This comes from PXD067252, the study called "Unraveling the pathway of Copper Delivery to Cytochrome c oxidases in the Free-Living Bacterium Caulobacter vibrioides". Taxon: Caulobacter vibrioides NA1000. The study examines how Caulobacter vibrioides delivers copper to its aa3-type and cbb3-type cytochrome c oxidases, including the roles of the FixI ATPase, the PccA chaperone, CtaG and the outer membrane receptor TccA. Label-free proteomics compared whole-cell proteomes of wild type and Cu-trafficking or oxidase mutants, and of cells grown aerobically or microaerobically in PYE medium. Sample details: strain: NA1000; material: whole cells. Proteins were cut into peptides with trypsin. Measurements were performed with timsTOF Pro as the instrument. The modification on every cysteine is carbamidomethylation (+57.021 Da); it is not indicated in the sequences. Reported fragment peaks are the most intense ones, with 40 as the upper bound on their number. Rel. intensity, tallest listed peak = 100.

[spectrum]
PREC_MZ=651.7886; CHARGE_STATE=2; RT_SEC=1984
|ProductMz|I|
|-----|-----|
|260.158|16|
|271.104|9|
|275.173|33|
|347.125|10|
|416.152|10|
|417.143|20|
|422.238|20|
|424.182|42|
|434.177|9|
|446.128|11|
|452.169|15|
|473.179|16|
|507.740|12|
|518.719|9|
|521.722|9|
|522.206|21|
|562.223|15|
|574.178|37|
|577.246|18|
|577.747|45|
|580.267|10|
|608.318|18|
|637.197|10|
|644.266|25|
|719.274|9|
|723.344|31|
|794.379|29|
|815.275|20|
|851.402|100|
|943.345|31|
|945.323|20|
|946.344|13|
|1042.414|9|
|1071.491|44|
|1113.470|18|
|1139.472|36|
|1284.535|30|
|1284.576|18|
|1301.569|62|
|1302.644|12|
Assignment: GSSGYGADWFQK
P(correct): 99%
Modifications: none | Mass error: -3.8 ppm | Intensity explained: 34% | Cleavages seen: 8 of 11 | From protein: Acylamino-acid-releasing enzyme (CCNA_03355, A0A0H3CC42) | Protein positions: 477-488
Peak identities: 275.173 [y2 +QK], 422.238 [y3 +F], 608.318 [y4 +W], 723.344 [y5 +D], 794.379 [y6 +A], 851.402 [y7 +G], 507.740 [y8(2+) +Y], 1071.491 [y9 +G], 271.104 [b4-18], 562.223 [b7-18]